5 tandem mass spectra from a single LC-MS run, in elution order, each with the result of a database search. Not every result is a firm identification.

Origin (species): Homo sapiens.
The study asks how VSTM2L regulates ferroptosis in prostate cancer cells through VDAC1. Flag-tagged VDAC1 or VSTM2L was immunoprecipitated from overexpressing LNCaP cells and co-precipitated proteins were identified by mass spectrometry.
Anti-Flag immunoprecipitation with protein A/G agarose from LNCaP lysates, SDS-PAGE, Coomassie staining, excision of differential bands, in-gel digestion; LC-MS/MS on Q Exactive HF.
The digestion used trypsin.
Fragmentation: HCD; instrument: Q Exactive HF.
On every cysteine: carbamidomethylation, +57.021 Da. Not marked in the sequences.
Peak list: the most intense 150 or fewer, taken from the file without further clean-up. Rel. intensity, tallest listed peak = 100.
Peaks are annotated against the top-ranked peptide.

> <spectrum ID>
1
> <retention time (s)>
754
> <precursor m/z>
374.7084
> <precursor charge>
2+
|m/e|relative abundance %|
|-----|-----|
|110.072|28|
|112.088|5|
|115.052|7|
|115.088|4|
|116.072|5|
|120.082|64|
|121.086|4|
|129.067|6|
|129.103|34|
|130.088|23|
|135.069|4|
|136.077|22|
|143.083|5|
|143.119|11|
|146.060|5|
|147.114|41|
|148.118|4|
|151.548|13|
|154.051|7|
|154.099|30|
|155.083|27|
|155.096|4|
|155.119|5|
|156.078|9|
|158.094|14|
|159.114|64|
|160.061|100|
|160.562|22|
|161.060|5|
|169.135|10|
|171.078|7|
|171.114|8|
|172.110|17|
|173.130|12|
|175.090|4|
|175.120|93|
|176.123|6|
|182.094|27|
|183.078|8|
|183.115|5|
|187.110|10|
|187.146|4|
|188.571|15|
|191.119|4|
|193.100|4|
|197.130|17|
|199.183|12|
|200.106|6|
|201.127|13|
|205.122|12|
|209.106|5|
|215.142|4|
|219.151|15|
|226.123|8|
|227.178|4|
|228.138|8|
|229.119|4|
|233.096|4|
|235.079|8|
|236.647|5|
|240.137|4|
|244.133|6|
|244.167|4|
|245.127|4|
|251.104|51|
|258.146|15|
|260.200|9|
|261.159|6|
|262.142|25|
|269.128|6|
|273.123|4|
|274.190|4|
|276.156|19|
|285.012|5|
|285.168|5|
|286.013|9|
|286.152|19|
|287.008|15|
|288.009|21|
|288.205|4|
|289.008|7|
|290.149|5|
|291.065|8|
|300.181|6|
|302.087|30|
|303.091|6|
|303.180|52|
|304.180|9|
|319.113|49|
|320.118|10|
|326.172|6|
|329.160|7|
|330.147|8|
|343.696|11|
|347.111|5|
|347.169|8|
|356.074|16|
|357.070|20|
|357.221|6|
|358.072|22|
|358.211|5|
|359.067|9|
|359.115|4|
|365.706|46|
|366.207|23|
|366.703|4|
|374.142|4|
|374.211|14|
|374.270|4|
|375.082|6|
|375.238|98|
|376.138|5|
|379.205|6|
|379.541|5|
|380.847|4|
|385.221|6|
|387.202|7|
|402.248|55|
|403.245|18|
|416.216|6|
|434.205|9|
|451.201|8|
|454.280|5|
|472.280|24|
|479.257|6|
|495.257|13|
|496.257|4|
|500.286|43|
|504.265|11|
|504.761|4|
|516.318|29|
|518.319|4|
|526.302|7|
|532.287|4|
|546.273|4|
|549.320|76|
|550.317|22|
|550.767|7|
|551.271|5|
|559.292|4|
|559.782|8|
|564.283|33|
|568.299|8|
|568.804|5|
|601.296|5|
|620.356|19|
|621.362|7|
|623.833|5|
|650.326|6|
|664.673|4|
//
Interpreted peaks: 175.120 = y1 | 120.082 = imm. F | 402.248 = y3 | 365.706 = precursor-H2O²⁺ | 366.207 = precursor-H2O²⁺+i | 158.094 = y1-NH3 | 347.169 = b4 | 329.160 = b4-H2O | 385.221 = y3-NH3 | 176.123 = y1+i | 112.088 = imm. R-NH3 | 290.149 = b3 | 143.083 = b2 | 274.190 = y2 | 115.088 = a2 | 121.086 = imm. F+i
Assignment: AAFGQVR, probability 40%

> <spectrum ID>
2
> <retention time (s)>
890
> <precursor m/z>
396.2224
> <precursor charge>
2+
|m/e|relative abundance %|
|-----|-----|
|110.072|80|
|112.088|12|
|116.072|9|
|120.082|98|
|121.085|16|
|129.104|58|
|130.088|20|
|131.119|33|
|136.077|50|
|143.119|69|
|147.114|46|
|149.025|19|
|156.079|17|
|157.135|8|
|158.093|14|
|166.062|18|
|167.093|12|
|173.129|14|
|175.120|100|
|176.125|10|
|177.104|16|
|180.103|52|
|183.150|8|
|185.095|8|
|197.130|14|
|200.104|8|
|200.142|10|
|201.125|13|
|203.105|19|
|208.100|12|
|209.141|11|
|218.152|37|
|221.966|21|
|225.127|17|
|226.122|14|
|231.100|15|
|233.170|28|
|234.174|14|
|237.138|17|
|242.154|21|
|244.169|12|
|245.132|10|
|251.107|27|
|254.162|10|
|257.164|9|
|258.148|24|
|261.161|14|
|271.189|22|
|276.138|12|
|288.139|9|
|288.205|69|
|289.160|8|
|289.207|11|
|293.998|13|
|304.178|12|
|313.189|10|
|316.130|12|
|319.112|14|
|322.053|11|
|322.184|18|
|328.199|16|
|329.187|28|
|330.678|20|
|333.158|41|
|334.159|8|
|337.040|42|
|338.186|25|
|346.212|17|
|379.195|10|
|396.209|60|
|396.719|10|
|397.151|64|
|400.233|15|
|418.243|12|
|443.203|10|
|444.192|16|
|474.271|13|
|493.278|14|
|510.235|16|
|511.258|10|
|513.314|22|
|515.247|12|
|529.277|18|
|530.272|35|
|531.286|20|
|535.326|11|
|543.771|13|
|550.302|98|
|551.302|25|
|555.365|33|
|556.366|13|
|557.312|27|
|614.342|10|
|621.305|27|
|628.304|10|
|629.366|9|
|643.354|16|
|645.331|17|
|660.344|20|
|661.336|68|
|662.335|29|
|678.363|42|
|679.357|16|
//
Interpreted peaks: 550.302 = y5 | 120.082 = imm. F | 661.336 = y6-NH3 | 129.104 = y1-H2O | 147.114 = y1 | 678.363 = y6 | 333.158 = internal QGF | 218.152 = y2 | 662.335 = y6-NH3+i | 329.187 = y3-NH3 | 551.302 = y5+i | 242.154 = b2 | 130.088 = y1-NH3 | 225.127 = b2-NH3 | 346.212 = y3 | 328.199 = y3-H2O | 121.085 = imm. F+i | 493.278 = y4 | 201.125 = y2-NH3 | 200.142 = y2-H2O | 334.159 = internal QGF+i
Assignment: IQGFQAK, probability 99%
Modified residues: none
Error: -4.4 ppm
Matched intensity: 30%
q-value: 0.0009

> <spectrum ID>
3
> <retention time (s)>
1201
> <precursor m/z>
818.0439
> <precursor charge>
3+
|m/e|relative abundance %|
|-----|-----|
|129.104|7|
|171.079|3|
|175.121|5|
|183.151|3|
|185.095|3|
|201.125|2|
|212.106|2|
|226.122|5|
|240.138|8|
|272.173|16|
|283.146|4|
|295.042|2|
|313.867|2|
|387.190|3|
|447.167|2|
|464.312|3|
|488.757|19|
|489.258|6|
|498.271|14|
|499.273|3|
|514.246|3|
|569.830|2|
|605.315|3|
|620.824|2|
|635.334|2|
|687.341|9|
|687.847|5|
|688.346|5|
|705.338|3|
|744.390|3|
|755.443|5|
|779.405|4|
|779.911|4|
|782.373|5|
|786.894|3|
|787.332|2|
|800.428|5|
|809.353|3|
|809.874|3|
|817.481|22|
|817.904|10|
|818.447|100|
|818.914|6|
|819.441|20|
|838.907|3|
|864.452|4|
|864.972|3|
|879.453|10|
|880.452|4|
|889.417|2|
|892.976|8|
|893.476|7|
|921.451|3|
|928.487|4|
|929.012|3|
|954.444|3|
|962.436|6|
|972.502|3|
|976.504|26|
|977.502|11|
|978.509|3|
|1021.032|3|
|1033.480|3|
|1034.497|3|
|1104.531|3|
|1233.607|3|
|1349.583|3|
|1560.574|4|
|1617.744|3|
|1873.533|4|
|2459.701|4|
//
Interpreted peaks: 976.504 = y8 | 488.757 = y8²⁺ | 272.173 = y2 | 498.271 = y4 | 977.502 = y8+i | 879.453 = y7 | 240.138 = b2-H2O | 489.258 = y8²⁺+i | 175.121 = y1 | 226.122 = internal QP | 782.373 = y14²⁺ | 880.452 = y7+i | 954.444 = y17²⁺ | 838.907 = y15²⁺ | 705.338 = internal PPFHPE | 499.273 = y4+i | 1233.607 = y10 | 1033.480 = b10 | 185.095 = b3-H2O²⁺ | 978.509 = y8+2i | 387.190 = b3 | 201.125 = internal LS | 889.417 = b8 | 635.334 = y5
Assignment: EKESACALSGADEQPPFHPEPR, probability 99%
Modified residues: only the fixed ones
Error: -1.1 ppm
Matched intensity: 34%
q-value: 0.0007

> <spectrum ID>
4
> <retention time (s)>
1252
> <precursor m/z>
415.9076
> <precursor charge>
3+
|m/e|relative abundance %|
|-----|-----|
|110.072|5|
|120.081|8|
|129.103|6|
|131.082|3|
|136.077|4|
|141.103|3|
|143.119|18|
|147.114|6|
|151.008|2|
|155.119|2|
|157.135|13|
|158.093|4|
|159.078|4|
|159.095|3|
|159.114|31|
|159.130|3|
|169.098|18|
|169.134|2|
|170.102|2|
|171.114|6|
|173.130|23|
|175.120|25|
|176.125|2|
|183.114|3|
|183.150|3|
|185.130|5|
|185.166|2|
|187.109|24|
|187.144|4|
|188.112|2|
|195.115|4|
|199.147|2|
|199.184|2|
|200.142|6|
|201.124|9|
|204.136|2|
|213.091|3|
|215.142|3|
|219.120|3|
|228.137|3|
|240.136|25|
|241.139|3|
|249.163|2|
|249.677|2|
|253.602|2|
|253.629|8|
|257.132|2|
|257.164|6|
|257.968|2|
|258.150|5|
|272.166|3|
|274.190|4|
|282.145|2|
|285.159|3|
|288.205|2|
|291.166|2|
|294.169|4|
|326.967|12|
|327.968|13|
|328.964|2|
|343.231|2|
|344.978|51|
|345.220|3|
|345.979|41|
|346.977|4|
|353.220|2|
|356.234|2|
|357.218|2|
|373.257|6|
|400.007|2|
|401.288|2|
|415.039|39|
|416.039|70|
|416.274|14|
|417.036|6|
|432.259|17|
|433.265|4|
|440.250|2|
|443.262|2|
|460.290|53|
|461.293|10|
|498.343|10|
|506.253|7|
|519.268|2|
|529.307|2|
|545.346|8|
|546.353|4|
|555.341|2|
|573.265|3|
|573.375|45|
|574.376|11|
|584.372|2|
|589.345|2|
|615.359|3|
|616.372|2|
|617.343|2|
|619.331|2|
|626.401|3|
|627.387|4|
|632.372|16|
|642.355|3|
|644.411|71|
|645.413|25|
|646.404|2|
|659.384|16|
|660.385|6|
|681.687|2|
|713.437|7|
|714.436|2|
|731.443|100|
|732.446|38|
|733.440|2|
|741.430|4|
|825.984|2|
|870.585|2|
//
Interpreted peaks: 175.120 = y1 | 187.109 = b3-H2O²⁺ | 498.343 = y4 | 253.629 = b4²⁺ | 506.253 = b4 | 110.072 = imm. H | 294.169 = b2 | 627.387 = y5 | 158.093 = y1-NH3 | 249.677 = y4²⁺ | 401.288 = y3 | 288.205 = y2 | 619.331 = b5 | 176.125 = y1+i
Assignment: RHPDLEPILR, probability 90%
Modified residues: none
Error: +1.6 ppm
Matched intensity: 9%
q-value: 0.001
Probably mixed in: VSALSVVR/2 at m/z 415.76, with 274.190 = y2 | 373.257 = y3 | 460.290 = y4 | 573.375 = y5 | 644.411 = y6 | 731.443 = y7

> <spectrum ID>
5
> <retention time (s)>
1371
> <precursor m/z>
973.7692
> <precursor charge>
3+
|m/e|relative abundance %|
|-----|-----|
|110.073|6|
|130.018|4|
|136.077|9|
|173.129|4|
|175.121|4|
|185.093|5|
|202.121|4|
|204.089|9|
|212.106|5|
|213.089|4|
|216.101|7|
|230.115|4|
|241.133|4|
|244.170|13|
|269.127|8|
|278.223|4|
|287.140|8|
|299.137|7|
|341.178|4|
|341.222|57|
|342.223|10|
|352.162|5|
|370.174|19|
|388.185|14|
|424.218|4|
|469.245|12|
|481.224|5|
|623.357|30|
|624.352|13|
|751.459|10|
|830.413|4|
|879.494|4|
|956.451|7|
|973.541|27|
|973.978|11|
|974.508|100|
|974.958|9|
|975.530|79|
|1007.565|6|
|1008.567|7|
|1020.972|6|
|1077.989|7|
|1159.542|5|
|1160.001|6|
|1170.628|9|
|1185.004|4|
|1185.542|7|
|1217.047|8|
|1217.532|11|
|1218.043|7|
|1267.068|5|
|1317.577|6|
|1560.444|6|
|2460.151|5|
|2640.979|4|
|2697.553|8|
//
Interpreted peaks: 341.222 = y3 | 623.357 = y6 | 244.170 = y2 | 469.245 = b5-H2O | 1217.532 = b21-NH3²⁺ | 751.459 = y7 | 342.223 = y3+i | 1170.628 = y10 | 136.077 = imm. Y | 269.127 = b3-H2O | 1217.047 = y20²⁺ | 287.140 = b3 | 1008.567 = y9+i | 1077.989 = y18²⁺ | 1218.043 = b21-NH3²⁺+i | 1007.565 = y9 | 1159.542 = y19²⁺ | 879.494 = y8
Assignment: ASQSLDYDGDSYM(+15.99)NWYQQKPGQPPK, probability 90%
Modified residues: oxidation on M13
Error: +1.4 ppm
Matched intensity: 34%
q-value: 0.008